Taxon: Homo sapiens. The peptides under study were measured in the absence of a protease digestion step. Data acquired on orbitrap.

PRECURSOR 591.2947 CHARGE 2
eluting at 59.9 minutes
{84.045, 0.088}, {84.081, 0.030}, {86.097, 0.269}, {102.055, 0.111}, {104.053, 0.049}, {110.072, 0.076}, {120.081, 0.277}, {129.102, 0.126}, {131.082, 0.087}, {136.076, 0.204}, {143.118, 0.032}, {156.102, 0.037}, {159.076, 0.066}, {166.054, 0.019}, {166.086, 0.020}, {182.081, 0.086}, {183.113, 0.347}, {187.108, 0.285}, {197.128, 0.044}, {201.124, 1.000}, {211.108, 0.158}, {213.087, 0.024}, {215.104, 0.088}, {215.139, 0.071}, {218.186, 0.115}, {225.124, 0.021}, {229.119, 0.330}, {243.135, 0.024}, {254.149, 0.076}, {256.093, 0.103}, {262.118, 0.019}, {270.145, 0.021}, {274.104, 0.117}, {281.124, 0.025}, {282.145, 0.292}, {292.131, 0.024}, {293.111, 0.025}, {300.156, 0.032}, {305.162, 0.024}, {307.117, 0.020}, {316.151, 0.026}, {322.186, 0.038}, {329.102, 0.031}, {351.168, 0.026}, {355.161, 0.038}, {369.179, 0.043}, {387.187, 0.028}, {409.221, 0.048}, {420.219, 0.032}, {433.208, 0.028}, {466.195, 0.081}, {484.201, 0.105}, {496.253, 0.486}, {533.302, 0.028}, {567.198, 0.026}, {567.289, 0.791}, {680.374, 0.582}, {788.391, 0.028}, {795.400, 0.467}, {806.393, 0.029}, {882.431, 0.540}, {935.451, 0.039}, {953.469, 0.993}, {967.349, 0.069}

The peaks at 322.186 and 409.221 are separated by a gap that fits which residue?
The spacing of 87.035 matches serine (S), whose residue mass is 87.032.

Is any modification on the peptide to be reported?
None to report.

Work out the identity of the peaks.
m/z 166.086: y1
m/z 322.186: y2
m/z 409.221: y3
m/z 496.253: y4
m/z 567.289: y5
m/z 680.374: y6
m/z 795.400: y7
m/z 882.431: y8
m/z 953.469: y9
m/z 229.119: b2
m/z 300.156: b3
m/z 387.187: b4
m/z 305.162: y2-NH3
m/z 433.208: y8-NH3²⁺
m/z 935.451: y9-H2O
m/z 211.108: b2-H2O
m/z 282.145: b3-H2O
m/z 369.179: b4-H2O
m/z 484.201: b5-H2O
m/z 102.055: a1
m/z 201.124: a2
m/z 131.082: internal AS-CO
m/z 159.076: internal AS
m/z 256.093: internal ASD-H2O
m/z 274.104: internal ASD
m/z 316.151: internal SDL
m/z 84.045: imm(E-H2O)
m/z 86.097: imm(L/I)
m/z 120.081: imm(F)

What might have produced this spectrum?
EVASDLASSRF
How sure: 99%

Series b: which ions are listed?
b2, b3 and b4.